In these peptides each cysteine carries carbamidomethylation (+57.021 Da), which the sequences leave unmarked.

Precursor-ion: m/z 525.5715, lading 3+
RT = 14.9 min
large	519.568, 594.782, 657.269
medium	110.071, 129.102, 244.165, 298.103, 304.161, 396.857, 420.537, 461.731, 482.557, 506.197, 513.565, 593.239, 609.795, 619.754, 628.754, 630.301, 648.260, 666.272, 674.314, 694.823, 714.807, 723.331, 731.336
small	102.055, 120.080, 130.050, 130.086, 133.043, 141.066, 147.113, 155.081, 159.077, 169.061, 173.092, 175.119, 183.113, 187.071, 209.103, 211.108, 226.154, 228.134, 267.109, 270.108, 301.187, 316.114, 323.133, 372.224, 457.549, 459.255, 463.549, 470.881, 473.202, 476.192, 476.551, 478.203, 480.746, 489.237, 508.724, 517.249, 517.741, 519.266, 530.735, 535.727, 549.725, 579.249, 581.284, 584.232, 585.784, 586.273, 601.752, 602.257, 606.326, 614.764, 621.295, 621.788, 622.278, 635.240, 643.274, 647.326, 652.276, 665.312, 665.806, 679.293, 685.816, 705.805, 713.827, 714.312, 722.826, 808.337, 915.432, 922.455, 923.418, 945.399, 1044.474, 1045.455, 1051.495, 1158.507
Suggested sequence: EGEAHECRFSAGPK
Probability: 0.99
Lower-ranked matches: none found
Elemental formula: C65H99N21O23S | Precursor mass error: -1.1 ppm | Explained intensity: 72% | Precursor neutral mass: 1573.693 Da | Residues whose order the peaks leave open: C7-R8
Peak labels:
- a(1), 102.055
- imm H, 110.071
- imm F, 120.080
- y(1)-H2O, 129.102
- y(1)-NH3, 130.086
- imm C(cam), 133.043
- y(1), 147.113
- int(GP), 155.081
- a(2), 159.077
- b(2)-H2O, 169.061
- b(2), 187.071
- int(AH), 209.103
- y(2)-H2O, 226.154
- y(2), 244.165
- int(HE), 267.109
- b(3)-H2O, 298.103
- y(3), 301.187
- b(3), 316.114
- y(4), 372.224
- y(11)+++, 420.537
- y(5), 459.255
- y(8)++, 461.731
- y(12)+++, 463.549
- b(8)-H2O++, 476.192
- y(13)+++, 482.557
- b(5)-H2O, 506.197
- y(9)-H2O++, 517.249
- y(9)-NH3++, 517.741
- parent-H2O+++, 519.568
- b(9)-H2O++, 549.725
- y(10)-NH3++, 586.273
- b(10)-H2O++, 593.239
- y(10)++, 594.782
- y(6), 606.326
- y(11)-H2O++, 621.295
- y(11)-NH3++, 621.788
- b(11)-H2O++, 628.754
- y(11)++, 630.301
- b(6)-H2O, 635.240
- b(12)-H2O++, 657.269
- b(12)++, 666.272
- y(12)-H2O++, 685.816
- y(12)++, 694.823
- b(13)++, 714.807
- y(13)++, 723.331
- y(8), 922.455
- y(9), 1051.495

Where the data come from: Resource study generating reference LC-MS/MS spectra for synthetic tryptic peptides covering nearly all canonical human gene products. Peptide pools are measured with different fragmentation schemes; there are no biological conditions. Experimental condition: run type: standard. Fragmentation | HCD. Origin: chemical peptide synthesis.